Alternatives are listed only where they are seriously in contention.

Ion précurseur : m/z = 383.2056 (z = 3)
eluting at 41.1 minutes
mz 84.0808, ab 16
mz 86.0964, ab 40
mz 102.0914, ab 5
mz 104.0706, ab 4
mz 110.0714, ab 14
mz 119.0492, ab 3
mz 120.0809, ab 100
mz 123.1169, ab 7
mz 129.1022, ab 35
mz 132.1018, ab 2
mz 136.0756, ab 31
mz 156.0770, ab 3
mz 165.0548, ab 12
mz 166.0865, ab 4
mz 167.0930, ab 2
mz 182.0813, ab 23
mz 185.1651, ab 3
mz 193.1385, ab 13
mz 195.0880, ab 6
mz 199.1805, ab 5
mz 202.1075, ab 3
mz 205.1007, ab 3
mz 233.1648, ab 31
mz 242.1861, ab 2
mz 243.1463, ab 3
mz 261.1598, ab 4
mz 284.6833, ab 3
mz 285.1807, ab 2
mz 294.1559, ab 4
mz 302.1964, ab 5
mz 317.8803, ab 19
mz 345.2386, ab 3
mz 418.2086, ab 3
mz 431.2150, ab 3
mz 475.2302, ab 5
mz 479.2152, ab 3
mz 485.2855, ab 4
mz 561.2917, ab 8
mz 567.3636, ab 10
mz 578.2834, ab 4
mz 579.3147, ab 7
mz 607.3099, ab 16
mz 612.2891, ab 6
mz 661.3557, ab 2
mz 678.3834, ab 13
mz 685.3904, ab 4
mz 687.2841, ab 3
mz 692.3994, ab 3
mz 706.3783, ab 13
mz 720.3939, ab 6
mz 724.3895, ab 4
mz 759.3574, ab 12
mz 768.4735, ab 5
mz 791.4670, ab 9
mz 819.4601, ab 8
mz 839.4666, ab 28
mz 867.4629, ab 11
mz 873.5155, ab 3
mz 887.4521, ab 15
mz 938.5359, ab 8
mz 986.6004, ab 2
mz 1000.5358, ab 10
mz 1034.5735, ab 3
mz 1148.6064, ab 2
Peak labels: 182.0813 y1, 418.2086 y3, 475.2302 y4, 612.2891 y5, 759.3574 y6, 887.4521 y7, 1000.5358 y8, 261.1598 b2, 867.4629 b7, 243.1463 b2-H2O, 233.1648 a2, 839.4666 a7, 167.0930 int. HG-CO, 195.0880 int. HG, 242.1861 int. IK, 294.1559 int. GHV, 431.2150 int. HGHV, 479.2152 int. FHGH, 84.0808 imm K-NH3, 86.0964 imm L/I, 110.0714 imm H, 120.0809 imm F, 136.0756 imm Y
Candidate sequences:
* FIKFHGHVY (confidence 99%)
Modified residues: none; Elemental formula: C58H78N14O11; Calculated monoisotopic mass: 1146.5974 Da; Intensity explained: 58%; Cleavages seen: 8 of 8; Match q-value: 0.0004; From protein: Nonsense-mediated mRNA decay factor SMG7 (SMG7, Q92540); Position in protein: 253-261; Organism: Homo sapiens; Residues whose order the peaks leave open: none

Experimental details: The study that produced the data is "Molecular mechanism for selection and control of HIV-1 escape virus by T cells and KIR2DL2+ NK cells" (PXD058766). Organisms in this study: Homo sapiens and Human immunodeficiency virus 1. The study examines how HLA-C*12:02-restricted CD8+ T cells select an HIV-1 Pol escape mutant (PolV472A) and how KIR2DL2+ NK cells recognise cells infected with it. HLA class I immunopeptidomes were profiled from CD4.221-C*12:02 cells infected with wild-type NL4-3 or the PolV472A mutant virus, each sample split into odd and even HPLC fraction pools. HLA class I-peptide complexes immunoprecipitated with W6/32 from infected cells, acid-eluted, RP-HPLC pre-fractionated into odd/even pools; nanoLC C18 60 min gradient, Q Exactive HF-X DDA, HCD. Undigested sample; no protease applied.